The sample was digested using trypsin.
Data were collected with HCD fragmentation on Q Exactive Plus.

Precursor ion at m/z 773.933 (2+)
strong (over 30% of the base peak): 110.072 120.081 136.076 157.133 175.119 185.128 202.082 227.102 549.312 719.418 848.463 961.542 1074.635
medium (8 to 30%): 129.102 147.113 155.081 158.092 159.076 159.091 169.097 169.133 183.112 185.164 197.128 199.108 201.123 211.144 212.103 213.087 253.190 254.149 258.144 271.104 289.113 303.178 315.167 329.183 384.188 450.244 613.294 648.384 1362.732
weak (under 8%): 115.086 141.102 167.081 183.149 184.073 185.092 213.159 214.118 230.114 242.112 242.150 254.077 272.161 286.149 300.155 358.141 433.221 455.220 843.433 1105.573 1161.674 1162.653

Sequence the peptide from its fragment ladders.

The precursor appears at m/z 773.933 with charge 2+; its neutral mass is 1545.851 Da.

y series, read from the C-terminus, starting from water plus a proton (19.018):
y1 175.119: +156.101 = R
y? 303.178: +128.059 = maybe Q, or A + G; order not shown
y? 450.244: +147.066 = F
y? 549.312: +99.068 = V
y? 648.384: +99.072 = V
y? 719.418: +71.034 = A
y? 848.463: +129.045 = E
y? 961.542: +113.079 = L/I
y? 1074.635: +113.093 = L/I
y? 1161.674: +87.039 = S
y? 1362.732: +201.058 = maybe N + S; order not shown
Interval from the last y ion to the full peptide (MH+): 184.13 = maybe A + L/I; order not shown

b ladder (N-terminus first), start = proton (1.007):
b2 185.128: +184.121 = maybe A + L/I; order not shown
b3 272.161: +87.033 = S

Joining the ladders at b 272.161 and y 1161.674: 114.03 = N

These steps get as far as [gap 184.121]SNSLLEAVVF[gap 128.059]R, leaving the gaps open. Any L could be I.

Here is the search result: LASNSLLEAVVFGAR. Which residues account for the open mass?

The gap of 184.121 is LA, calculated 184.121.
The gap of 128.059 is GA, calculated 128.059.
Peptide mass: 1545.851 Da (calculated).

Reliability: almost certain
Fragment ions: [(120.081, "imm(F)"), (157.133, "a2"), (158.092, "y1-17"), (159.076, "AS internal"), (175.119, "y1"), (183.112, "SL-18 internal"), (184.073, "SN-18 internal"), (185.128, "b2"), (201.123, "SL internal"), (202.082, "SN internal"), (254.149, "b3-18"), (271.104, "SNS-18 internal"), (272.161, "b3"), (286.149, "y3-17"), (289.113, "SNS internal"), (300.155, "EAV internal"), (303.178, "y3"), (315.167, "NSL internal"), (433.221, "y4-17"), (450.244, "y4"), (455.220, "b5-18"), (549.312, "y5"), (648.384, "y6"), (719.418, "y7"), (848.463, "y8"), (961.542, "y9"), (1074.635, "y10"), (1161.674, "y11"), (1362.732, "y13")]